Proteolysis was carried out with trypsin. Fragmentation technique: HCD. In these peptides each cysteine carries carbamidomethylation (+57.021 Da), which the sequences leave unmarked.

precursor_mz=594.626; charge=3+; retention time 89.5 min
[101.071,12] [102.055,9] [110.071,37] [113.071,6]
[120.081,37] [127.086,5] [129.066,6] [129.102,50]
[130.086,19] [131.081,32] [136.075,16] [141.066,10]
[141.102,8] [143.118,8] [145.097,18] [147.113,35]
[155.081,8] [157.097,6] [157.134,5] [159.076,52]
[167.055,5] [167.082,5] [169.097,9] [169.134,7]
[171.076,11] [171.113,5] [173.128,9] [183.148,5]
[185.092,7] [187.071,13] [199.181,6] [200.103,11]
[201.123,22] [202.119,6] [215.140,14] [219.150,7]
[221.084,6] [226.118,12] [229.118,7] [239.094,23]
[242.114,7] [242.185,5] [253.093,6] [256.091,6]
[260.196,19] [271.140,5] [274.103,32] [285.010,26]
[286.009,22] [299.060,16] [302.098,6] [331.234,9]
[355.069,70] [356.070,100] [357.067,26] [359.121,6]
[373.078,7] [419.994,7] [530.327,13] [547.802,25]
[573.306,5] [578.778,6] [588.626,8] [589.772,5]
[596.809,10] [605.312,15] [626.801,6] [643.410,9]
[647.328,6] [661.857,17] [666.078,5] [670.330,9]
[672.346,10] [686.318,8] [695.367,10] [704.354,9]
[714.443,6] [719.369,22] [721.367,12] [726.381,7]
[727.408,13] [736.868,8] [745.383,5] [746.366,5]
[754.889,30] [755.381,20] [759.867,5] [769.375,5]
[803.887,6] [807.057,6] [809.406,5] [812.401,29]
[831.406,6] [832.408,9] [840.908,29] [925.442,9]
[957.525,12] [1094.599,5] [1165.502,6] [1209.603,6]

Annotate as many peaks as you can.
147.113 y1 +K
260.196 y2 +I
331.234 y3 +A
530.327 y5 +AQ
643.410 y6 +L
714.443 y7 +A
957.525 y9 +DQ
1094.599 y10 +H
547.802 y10++
1209.603 y11 +D
605.312 y11++
661.857 y12++ +I
719.369 y13++ +D
754.889 y14++ +A
812.401 y15++ +D
840.908 y16++ +G
159.076 b2 +TG
274.103 b3 +D
129.102 y1-H2O
130.086 y1-NH3
242.185 y2-H2O
596.809 y11-NH3++
746.366 y14-NH3++
803.887 y15-NH3++
832.408 y16-NH3++
141.066 b2-H2O
256.091 b3-H2O
131.081 a2
588.626 precursor-H2O+++
271.140 internal AQA
302.098 internal DAD
359.121 internal GDAD
101.071 imm(Q)
110.071 imm(H)

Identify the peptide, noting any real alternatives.
TGDADIDHDQALAQAIK
Reliability: firm
Next best: none in contention

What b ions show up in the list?
b2 and b3.